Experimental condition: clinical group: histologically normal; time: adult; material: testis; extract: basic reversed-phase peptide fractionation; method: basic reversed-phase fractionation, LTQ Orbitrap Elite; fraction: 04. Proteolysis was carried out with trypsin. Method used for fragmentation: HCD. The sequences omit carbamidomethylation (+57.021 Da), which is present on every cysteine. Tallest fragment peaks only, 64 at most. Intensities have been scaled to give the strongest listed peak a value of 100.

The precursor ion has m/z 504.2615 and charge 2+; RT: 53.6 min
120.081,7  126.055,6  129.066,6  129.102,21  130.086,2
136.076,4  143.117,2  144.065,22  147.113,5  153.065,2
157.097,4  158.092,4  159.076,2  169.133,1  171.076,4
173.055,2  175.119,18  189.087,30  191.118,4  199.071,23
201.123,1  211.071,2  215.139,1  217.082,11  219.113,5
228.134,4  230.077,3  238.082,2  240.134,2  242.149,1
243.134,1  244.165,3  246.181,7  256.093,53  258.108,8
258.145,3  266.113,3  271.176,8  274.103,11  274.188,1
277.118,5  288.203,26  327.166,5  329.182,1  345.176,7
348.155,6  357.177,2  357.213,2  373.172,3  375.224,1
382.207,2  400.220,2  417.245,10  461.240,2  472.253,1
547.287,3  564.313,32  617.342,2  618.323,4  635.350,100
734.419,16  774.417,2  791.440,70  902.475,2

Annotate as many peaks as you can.
175.119 y1 +R
288.203 y2 +L
417.245 y3 +E
564.313 y4 +F
635.350 y5 +A
734.419 y6 +V
791.440 y7 +G
217.082 b2 +DT
274.103 b3 +G
373.172 b4 +V
158.092 y1-NH3
271.176 y2-NH3
400.220 y3-NH3
547.287 y4-NH3
617.342 y5-H2O
618.323 y5-NH3
774.417 y7-NH3
199.071 b2-H2O
256.093 b3-H2O
189.087 a2
345.176 a4
129.102 internal GV-CO
157.097 internal GV
159.076 internal TG
191.118 internal AF-CO
215.139 internal EL-CO
219.113 internal AF
228.134 internal GVA
240.134 internal TGV-H2O
243.134 internal EL
258.145 internal TGV
277.118 internal FE
329.182 internal TGVA
348.155 internal AFE
461.240 internal AFEL
120.081 immonium F

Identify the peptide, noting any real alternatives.
DTGVAFELR
Estimated probability: 0.99

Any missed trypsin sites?
None present.

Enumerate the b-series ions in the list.
b2, b3 and b4.